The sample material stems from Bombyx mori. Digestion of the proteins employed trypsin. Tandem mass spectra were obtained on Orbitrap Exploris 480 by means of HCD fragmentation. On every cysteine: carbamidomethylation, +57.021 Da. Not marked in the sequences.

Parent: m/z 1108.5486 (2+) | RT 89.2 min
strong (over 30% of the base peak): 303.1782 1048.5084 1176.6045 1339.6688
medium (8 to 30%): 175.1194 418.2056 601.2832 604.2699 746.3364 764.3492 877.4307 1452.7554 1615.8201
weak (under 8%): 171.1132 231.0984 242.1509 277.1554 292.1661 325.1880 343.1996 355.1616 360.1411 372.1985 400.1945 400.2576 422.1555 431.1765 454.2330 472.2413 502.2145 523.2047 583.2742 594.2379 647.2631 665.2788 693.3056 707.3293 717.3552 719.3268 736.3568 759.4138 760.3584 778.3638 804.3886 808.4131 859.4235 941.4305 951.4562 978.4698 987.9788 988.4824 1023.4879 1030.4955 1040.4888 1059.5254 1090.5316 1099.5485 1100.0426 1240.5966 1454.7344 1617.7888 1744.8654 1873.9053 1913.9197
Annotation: 175.1194 -> y1 +R, 303.1782 -> y3 +GA, 418.2056 -> y4 +N(deam), 604.2699 -> y6 +GE, 717.3552 -> y7 +I, 804.3886 -> y8 +S, 951.4562 -> y9 +F, 1048.5084 -> y10 +P, 1176.6045 -> y11 +K, 1339.6688 -> y12 +Y, 1452.7554 -> y13 +L, 1615.8201 -> y14 +Y, 808.4131 -> y14++, 1744.8654 -> y15 +E, 1873.9053 -> y16 +E, 987.9788 -> y17++ +T, 1023.4879 -> y18++ +A, 171.1132 -> b2 +VA, 242.1509 -> b3 +A, 343.1996 -> b4 +T, 472.2413 -> b5 +E, 601.2832 -> b6 +E, 764.3492 -> b7 +Y, 877.4307 -> b8 +L, 1040.4888 -> b9 +Y, 1913.9197 -> b17, 400.1945 -> y4-H2O, 1030.4955 -> y10-H2O, 325.1880 -> b4-H2O, 454.2330 -> b5-H2O, 583.2742 -> b6-H2O, 746.3364 -> b7-H2O, 859.4235 -> b8-H2O, 736.3568 -> a7, 1099.5485 -> parent-H2O++, 1100.0426 -> parent-NH3++, 231.0984 -> int TE, 277.1554 -> int YL, 292.1661 -> int YK, 360.1411 -> int TEE, 422.1555 -> int EEY, 431.1765 -> int ATEE, 523.2047 -> int TEEY, 988.4824 -> y17++ isotope
Likeliest peptide: VAATEEYLYKPFSIGEN(deam)GAR
Confidence: 0.99
Mods: deamidation on N17; Calculated mass: 2215.0797 Da; Mass error: +1.3 ppm; Share of listed intensity explained: 86%; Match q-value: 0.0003; Neutral mass: 2215.083 Da